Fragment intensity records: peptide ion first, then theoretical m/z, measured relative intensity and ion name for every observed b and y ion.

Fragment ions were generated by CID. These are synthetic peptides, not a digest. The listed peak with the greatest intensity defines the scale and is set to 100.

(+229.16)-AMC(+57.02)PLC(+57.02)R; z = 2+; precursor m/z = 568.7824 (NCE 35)
175.119   22 <y1>,
273.147   16 <y4^2>,
301.207   37 <b1>,
335.150   8 <y2>,
432.248   39 <b2>,
448.234   3 <y3>,
545.286   35 <y4>,
592.278   97 <b3>,
689.331   10 <b4>,
705.317   32 <y5>,
802.415   100 <b5>,
836.358   49 <y6>,
962.446   41 <b6>

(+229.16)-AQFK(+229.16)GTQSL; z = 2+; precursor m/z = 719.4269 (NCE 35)
301.207   22 <b1>,
429.266   28 <b2>,
467.300   45 <b4^2>,
495.810   9 <b5^2>,
505.262   4 <y5>,
546.334   28 <b6^2>,
576.334   15 <b3>,
610.364   100 <b7^2>,
653.880   51 <b8^2>,
862.520   26 <y6>,
933.592   9 <b4>,
990.614   6 <b5>,
1009.588   28 <y7>,
1091.661   7 <b6>,
1137.646   27 <y8>,
1219.720   2 <b7>

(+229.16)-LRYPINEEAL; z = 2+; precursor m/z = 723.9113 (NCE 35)
343.254   1 <b1>,
436.781   2 <b5^2>,
493.803   5 <b6^2>,
499.355   4 <b2>,
558.324   26 <b7^2>,
622.845   100 <b8^2>,
658.364   61 <b9^2>,
662.419   4 <b3>,
785.404   2 <y7>,
872.556   5 <b5>,
948.467   2 <y8>,
986.598   3 <b6>,
1104.568   2 <y9>,
1115.641   3 <b7>,
1244.684   4 <b8>,
1315.721   1 <b9>

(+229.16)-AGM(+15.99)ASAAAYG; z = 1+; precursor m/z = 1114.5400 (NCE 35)
358.229   1 <b2>,
505.264   5 <b3>,
539.246   1 <y6>,
576.301   9 <b4>,
663.333   14 <b5>,
734.370   29 <b6>,
805.408   56 <b7>,
814.340   10 <y9>,
876.445   89 <b8>,
1039.508   100 <b9>

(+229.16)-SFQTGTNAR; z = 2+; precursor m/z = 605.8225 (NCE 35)
175.119   18 <y1>,
231.127   7 <y4^2>,
246.156   9 <y2>,
259.638   2 <y5^2>,
317.202   54 <b1>,
360.199   11 <y3>,
374.191   4 <y7^2>,
461.247   14 <y4>,
464.271   54 <b2>,
518.268   88 <y5>,
619.316   55 <y6>,
693.377   71 <b4>,
747.374   54 <y7>,
750.398   43 <b5>,
851.446   64 <b6>,
894.443   100 <y8>,
965.489   70 <b7>,
1036.526   70 <b8>

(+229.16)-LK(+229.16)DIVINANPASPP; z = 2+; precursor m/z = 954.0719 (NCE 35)
653.325   4 <y7>,
663.431   1 <b8^2>,
720.453   5 <b9^2>,
767.368   100 <y8>,
768.979   41 <b10^2>,
782.948   1 <y13^2>,
804.498   6 <b11^2>,
815.539   1 <b3>,
848.014   20 <b12^2>,
896.540   22 <b13^2>,
1439.899   1 <b9>,
1695.021   1 <b12>

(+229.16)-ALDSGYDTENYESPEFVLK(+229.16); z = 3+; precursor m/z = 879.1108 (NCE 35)
301.207   6 <b1>,
376.276   67 <y1>,
414.291   5 <b2>,
432.773   3 <y5^2>,
481.300   44 <y6^2>,
489.360   92 <y2>,
524.816   27 <y7^2>,
529.318   16 <b3>,
588.428   42 <y3>,
589.337   19 <y8^2>,
616.350   9 <b4>,
670.869   9 <y9^2>,
673.372   14 <b5>,
727.890   12 <y10^2>,
735.497   28 <y4>,
792.411   8 <y11^2>,
836.435   66 <b6>,
842.935   23 <y12^2>,
864.539   31 <y5>,
900.449   3 <y13^2>,
951.462   28 <b7>,
961.592   100 <y6>,
981.980   5 <y14^2>,
1010.491   5 <y15^2>,
1048.624   53 <y7>,
1052.510   14 <b8>,
1054.007   19 <y16^2>,
1111.521   6 <y17^2>,
1168.063   3 <y18^2>,
1177.667   31 <y8>,
1181.552   27 <b9>,
1295.595   22 <b10>,
1340.730   2 <y9>,
1458.659   14 <b11>,
1583.815   3 <y11>,
1587.701   25 <b12>,
1674.733   22 <b13>

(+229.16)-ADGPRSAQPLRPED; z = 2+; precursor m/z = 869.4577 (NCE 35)
416.234   17 <b2>,
661.844   100 <y12^2>,
689.891   14 <b11^2>,
719.358   2 <y13^2>,
726.410   5 <b5>,
738.418   3 <b12^2>,
802.939   25 <b13^2>,
813.442   11 <b6>,
1012.537   6 <b8>,
1322.681   11 <y12>

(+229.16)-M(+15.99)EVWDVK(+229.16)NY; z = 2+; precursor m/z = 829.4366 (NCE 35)
376.729   2 <y4^2>,
377.206   5 <b1>,
434.242   2 <y5^2>,
506.248   13 <b2>,
527.282   3 <y6^2>,
576.816   1 <y7^2>,
605.317   16 <b3>,
641.337   2 <y8^2>,
653.382   19 <y3>,
681.878   26 <b7^2>,
738.900   35 <b8^2>,
752.450   100 <y4>,
791.396   8 <b4>,
867.477   16 <y5>,
906.423   55 <b5>,
1005.491   10 <b6>,
1053.557   36 <y6>,
1152.625   26 <y7>,
1281.668   9 <y8>

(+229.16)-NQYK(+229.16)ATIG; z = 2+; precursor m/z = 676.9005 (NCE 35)
344.213   11 <b1>,
361.208   2 <y4>,
472.272   11 <b2>,
496.800   40 <b4^2>,
505.298   5 <y7^2>,
532.319   47 <b5^2>,
582.843   100 <b6^2>,
635.335   10 <b3>,
639.385   77 <b7^2>,
718.466   11 <y5>,
881.529   12 <y6>,
992.593   4 <b4>,
1009.588   12 <y7>,
1063.630   2 <b5>

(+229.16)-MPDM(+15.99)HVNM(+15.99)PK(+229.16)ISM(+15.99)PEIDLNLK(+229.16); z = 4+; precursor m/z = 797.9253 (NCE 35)
358.747   2 <y4^2>,
361.211   2 <b1>,
376.276   69 <y1>,
416.260   6 <y5^2>,
429.196   19 <b5^2>,
458.263   4 <b2>,
472.803   4 <y6^2>,
478.730   17 <b6^2>,
489.360   33 <y2>,
535.752   15 <b7^2>,
537.324   4 <y7^2>,
557.952   10 <b10^3>,
573.290   52 <b3>,
585.850   13 <y8^2>,
595.647   8 <b11^3>,
603.403   40 <y3>,
609.269   25 <b8^2>,
624.658   4 <b12^3>,
625.706   8 <y12^3>,
657.796   10 <b9^2>,
659.368   31 <y9^2>,
673.669   33 <b13^3>,
702.884   8 <y10^2>,
706.020   10 <b14^3>,
707.068   13 <y14^3>,
716.487   31 <y4>,
720.326   17 <b4>,
745.083   8 <y15^3>,
749.034   62 <b15^3>,
759.426   17 <y11^2>,
778.106   100 <y16^3>,
786.729   56 <b16^3>,
823.792   6 <y17^3>,
825.072   58 <b17^3>,
831.514   42 <y5>,
836.425   10 <b10^2>,
857.385   19 <b5>,
862.766   40 <b18^3>,
872.804   75 <y18^3>,
900.781   52 <b19^3>,
936.483   12 <b12^2>,
938.055   10 <y12^2>,
938.475   38 <b20^3>,
943.497   8 <y20^3>,
944.598   21 <y6>,
956.453   10 <b6>,
986.581   23 <y13^2>,
1010.000   23 <b13^2>,
1058.527   2 <b14^2>,
1060.099   15 <y14^2>,
1070.496   6 <b7>,
1073.640   23 <y7>,
1117.120   19 <y15^2>,
1123.048   4 <b15^2>,
1166.655   6 <y16^2>,
1170.693   8 <y8>,
1179.590   4 <b16^2>,
1237.104   8 <b17^2>

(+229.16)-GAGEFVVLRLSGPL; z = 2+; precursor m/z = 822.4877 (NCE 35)
286.176   4 <y3>,
287.192   9 <b1>,
358.229   13 <b2>,
415.250   11 <b3>,
486.292   2 <y5>,
544.293   39 <b4>,
579.845   41 <b9^2>,
615.366   7 <y11^2>,
636.387   15 <b10^2>,
642.393   20 <y6>,
643.877   7 <y12^2>,
679.396   30 <y13^2>,
679.903   33 <b11^2>,
691.361   67 <b5>,
708.414   46 <b12^2>,
755.477   28 <y7>,
756.940   100 <b13^2>,
790.430   91 <b6>,
854.546   33 <y8>,
889.498   54 <b7>,
953.614   26 <y9>,
1002.582   30 <b8>,
1100.683   57 <y10>,
1158.683   7 <b9>,
1229.725   9 <y11>,
1271.767   2 <b10>,
1286.747   26 <y12>,
1357.784   13 <y13>,
1358.799   11 <b11>,
1415.821   17 <b12>

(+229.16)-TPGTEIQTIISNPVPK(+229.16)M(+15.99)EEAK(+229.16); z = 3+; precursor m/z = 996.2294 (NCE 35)
331.218   23 <b1>,
376.276   8 <y1>,
447.313   15 <y2>,
576.355   54 <y3>,
586.340   8 <b4>,
653.876   54 <y7^2>,
705.398   8 <y4>,
715.382   46 <b5>,
751.936   38 <y9^2>,
808.958   15 <y10^2>,
828.466   38 <b6>,
852.433   23 <y5>,
909.016   15 <y12^2>,
956.525   31 <b7>,
965.558   23 <y13^2>,
1057.573   23 <b8>,
1080.111   15 <y15^2>,
1136.653   15 <y16^2>,
1170.657   38 <b9>,
1206.167   8 <b18^2>,
1270.688   15 <b19^2>,
1283.741   31 <b10>,
1306.206   8 <b20^2>,
1306.744   100 <y7>,
1328.735   85 <y20^2>,
1370.773   23 <b11>,
1405.812   8 <y8>,
1484.816   31 <b12>,
1502.865   23 <y9>,
1680.937   15 <b14>,
1703.940   8 <y11>

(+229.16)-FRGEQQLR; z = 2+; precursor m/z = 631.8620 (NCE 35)
288.203   4 <y2>,
337.185   2 <y5^2>,
360.206   6 <b4^2>,
377.239   10 <b1>,
416.262   14 <y3>,
424.235   7 <b5^2>,
443.746   4 <y7^2>,
488.264   21 <b6^2>,
533.340   19 <b2>,
544.320   100 <y4>,
590.361   9 <b3>,
719.404   48 <b4>,
730.384   29 <y6>,
847.462   9 <b5>,
886.485   3 <y7>,
975.521   16 <b6>,
1088.605   43 <b7>